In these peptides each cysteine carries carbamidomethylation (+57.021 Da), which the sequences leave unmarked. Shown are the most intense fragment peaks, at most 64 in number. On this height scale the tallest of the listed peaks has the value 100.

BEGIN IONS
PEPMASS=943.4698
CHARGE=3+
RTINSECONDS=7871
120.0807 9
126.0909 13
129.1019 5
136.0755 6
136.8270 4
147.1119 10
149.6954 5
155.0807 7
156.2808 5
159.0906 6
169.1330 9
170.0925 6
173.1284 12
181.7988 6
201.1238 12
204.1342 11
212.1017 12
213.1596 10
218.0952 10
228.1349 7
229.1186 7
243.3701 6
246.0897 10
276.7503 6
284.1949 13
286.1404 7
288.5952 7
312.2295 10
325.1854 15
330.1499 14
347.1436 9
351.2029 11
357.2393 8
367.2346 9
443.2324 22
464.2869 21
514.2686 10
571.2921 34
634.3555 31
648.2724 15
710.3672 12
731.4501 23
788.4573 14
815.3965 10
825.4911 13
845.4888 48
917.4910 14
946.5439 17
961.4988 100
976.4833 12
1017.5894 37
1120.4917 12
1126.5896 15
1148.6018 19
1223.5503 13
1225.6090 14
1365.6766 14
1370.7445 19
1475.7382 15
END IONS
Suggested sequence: NMTTAEIETFGSDAVIMATGGPGIIFGK
ID confidence: 0.90
Mods: none
Chemical formula: C124H198N30O41S2
Mass error: +3.7 ppm
Specificity: one end was not made by the enzyme
Residues whose order the peaks leave open: N1-M2, T4-E6, I7-I16, P22-I24
Matched peaks: [(120.0807, "F immonium"), (129.1019, "y1-H2O"), (147.1119, "y1"), (155.0807, "int. GP"), (204.1342, "y2"), (212.1017, "int. GGP"), (213.1596, "int. VI"), (218.0952, "a2"), (246.0897, "b2"), (284.1949, "int. AVI"), (286.1404, "int. DAV"), (325.1854, "int. GPGI"), (347.1436, "b3"), (351.2029, "y3"), (464.2869, "y4"), (648.2724, "b6"), (731.4501, "y7"), (788.4573, "y8"), (845.4888, "y9"), (946.5439, "y10"), (961.4988, "y20-NH3++"), (1017.5894, "y11"), (1120.4917, "b10-H2O"), (1148.6018, "y12")]

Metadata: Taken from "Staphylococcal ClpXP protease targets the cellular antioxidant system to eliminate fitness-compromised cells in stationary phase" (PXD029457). The sample material stems from Staphylococcus aureus. Digestion protease: trypsin. MS instrument: Orbitrap Fusion Lumos.